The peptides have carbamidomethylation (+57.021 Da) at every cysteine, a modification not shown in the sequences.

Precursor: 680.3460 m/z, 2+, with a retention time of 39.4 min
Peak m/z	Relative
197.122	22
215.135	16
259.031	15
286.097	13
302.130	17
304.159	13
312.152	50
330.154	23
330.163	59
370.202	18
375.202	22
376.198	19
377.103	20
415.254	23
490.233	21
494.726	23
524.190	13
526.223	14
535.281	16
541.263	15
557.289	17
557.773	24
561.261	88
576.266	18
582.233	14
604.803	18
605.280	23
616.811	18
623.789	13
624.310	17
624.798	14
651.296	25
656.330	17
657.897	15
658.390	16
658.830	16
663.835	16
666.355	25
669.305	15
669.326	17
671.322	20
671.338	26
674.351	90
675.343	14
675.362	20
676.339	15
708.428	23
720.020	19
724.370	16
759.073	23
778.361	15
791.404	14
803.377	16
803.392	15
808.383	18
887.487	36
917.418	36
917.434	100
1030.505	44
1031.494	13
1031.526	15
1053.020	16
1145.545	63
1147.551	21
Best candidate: LTDLNELADAER - 0.99
Modifications: none | Formula: C56H94N16O23 | Precursor error: +7.1 ppm | Matched intensity: 43% | Cleavages seen: 10 of 11 | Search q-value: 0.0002 | From protein: Uncharacterized protein (NEF87_004387, A0ABY6HZ00) | Residues: 246-257 | Taxon: Candidatus Lokiarchaeum | Measured neutral mass: 1358.677 Da | Order not fixed by the main ion series: E11-R12
Peaks accounted for: b2 215.135 | y2 304.159 | b3-H2O 312.152 | b3 330.163 | y3 375.202 | y4 490.233 | b5 557.289 | y5 561.261 | y11++ 623.789 | y6-H2O 656.330 | b6-NH3 669.305 | precursor-H2O++ 671.338 | y6 674.351 | y7 803.392 | y8 917.434 | y9 1030.505 | y10 1145.545

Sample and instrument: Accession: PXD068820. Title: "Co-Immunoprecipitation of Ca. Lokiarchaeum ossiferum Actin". The sample was taken from Candidatus Lokiarchaeum ossiferum. Experimental condition: material: formaldehyde-crosslinked cell lysate; treatment: anti-Lokiactin antibody pull-down; extract: immunoprecipitation, on-bead digest. Protein cleavage by trypsin. Spectrometer: timsTOF HT.